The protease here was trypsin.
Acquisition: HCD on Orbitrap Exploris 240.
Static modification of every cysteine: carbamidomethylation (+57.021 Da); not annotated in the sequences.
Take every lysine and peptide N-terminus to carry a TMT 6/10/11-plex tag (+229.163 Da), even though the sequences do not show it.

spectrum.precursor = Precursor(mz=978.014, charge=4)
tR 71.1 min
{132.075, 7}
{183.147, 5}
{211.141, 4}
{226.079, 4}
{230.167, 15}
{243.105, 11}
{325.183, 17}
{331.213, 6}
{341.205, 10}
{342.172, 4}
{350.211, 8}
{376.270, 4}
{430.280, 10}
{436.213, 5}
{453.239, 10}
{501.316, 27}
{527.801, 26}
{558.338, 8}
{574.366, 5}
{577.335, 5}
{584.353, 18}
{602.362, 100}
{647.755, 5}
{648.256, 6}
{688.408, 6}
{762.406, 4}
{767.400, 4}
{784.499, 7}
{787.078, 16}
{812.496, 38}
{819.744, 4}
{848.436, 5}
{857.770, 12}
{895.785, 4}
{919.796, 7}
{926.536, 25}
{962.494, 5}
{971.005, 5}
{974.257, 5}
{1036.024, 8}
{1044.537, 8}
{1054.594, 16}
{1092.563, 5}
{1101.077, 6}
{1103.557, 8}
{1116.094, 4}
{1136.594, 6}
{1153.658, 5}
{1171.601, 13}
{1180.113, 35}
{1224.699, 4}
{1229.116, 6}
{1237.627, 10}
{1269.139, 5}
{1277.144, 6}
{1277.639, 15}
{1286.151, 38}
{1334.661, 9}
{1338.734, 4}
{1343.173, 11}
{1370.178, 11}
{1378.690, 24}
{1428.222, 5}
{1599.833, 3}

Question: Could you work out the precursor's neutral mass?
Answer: A neutral mass of 3908.027 Da follows from (m/z − 1.00728) × 4.

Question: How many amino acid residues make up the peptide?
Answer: Length: 32 residues.

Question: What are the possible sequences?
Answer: TVATPLNQVANPN[Deamidated]SAIFGGARPREEVVQKEQE
ID confidence: confident, 98%
Alternative assignments: none found

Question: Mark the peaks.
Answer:
PL-CO internal	183.147
PL internal	211.141
tag ion	230.167
NQ internal	243.105
PLN internal	325.183
b1	331.213
NQV internal	342.172
b2	430.280
PLNQ internal	453.239
b3	501.316
a4	574.366
b4-H2O	584.353
b4	602.362
y4	762.406
a6	784.499
y19+++	787.078
b6	812.496
y21+++	857.770
y22+++	895.785
b7	926.536
y15-NH3++	962.494
y15++	971.005
y16-NH3++	1036.024
y16++	1044.537
b8	1054.594
y17-NH3++	1092.563
y17++	1101.077
y18++	1136.594
b9	1153.658
y19-NH3++	1171.601
y19++	1180.113
b10	1224.699
y20-NH3++	1229.116
y20++	1237.627
y21-H2O++	1277.144
y21-NH3++	1277.639
y21++	1286.151
y22-NH3++	1334.661
b11	1338.734
y22++	1343.173
y23-NH3++	1370.178
y23++	1378.690
y24++	1428.222
y11	1599.833

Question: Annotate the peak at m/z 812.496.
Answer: m/z 812.496: b6, the first 6 residues (TVATPL), charge 1+.

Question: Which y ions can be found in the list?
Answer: y4, y11, y15, y16, y17, y18, y19, y20, y21, y22, y23 and y24.